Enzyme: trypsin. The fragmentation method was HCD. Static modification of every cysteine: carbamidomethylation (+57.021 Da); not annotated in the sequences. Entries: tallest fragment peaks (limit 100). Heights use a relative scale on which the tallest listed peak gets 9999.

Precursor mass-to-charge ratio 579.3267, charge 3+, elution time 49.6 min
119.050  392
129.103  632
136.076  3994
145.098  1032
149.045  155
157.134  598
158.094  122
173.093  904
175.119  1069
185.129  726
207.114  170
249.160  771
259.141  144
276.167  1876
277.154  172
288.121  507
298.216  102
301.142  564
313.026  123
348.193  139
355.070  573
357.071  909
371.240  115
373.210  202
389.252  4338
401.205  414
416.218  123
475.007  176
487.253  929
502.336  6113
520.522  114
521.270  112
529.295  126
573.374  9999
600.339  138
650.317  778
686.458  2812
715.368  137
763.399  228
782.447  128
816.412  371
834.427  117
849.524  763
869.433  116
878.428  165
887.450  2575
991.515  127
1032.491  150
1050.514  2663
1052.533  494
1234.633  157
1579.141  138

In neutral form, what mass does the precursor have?
1734.958 Da, obtained as 3 × (m/z − 1.00728).

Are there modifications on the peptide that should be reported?
Negative.

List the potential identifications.
TADIKESAAYLALLTR
P(correct): 0.99

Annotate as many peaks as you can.
imm Y: 136.076
a2: 145.098
internal LA-CO: 157.134
y1-NH3: 158.094
b2: 173.093
y1: 175.119
internal LA: 185.129
internal YL-CO: 249.160
y2-NH3: 259.141
y2: 276.167
internal YL: 277.154
b3: 288.121
internal LAL: 298.216
internal AYL: 348.193
y3-H2O: 371.240
a4: 373.210
y3: 389.252
b4: 401.205
internal KESA: 416.218
y4: 502.336
b5: 529.295
y5: 573.374
y6: 686.458
y14^2: 782.447
b8: 816.412
y7: 849.524
b9-H2O: 869.433
b9: 887.450
b10: 1050.514
b12: 1234.633

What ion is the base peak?
Peak m/z 573.374 -> y5: the last 5 residues (ALLTR), charge 1+.